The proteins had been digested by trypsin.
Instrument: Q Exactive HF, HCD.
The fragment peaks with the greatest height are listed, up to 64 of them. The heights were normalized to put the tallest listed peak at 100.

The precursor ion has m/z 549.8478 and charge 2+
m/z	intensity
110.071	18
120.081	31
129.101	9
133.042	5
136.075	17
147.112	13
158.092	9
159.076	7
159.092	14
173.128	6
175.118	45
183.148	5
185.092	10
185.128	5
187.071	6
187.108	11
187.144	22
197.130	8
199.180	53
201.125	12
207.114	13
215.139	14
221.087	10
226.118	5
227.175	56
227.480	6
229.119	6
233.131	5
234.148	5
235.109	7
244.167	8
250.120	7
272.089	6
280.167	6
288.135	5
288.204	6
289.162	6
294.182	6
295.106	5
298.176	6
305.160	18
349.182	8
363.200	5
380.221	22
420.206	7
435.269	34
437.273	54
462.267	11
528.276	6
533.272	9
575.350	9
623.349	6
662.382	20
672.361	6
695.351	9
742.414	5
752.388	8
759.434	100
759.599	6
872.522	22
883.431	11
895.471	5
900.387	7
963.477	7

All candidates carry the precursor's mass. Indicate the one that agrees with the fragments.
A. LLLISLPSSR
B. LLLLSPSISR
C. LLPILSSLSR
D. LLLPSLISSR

Answer: D
b and y ions matched to peaks: 7 for A, 7 for B, 5 for C and 9 for D.

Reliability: 0.99
Fragment ions: 158.092 = y(1)-NH3 | 173.128 = int(SL-CO) | 175.118 = y(1) | 185.092 = int(PS) | 199.180 = a(2) | 201.125 = int(SL) | 227.175 = b(2) | 280.167 = int(LPS-H2O) | 298.176 = int(LPS) | 349.182 = y(3) | 380.221 = y(7) 2+ | 462.267 = y(4) | 575.350 = y(5) | 662.382 = y(6) | 742.414 = y(7)-NH3 | 759.434 = y(7) | 872.522 = y(8)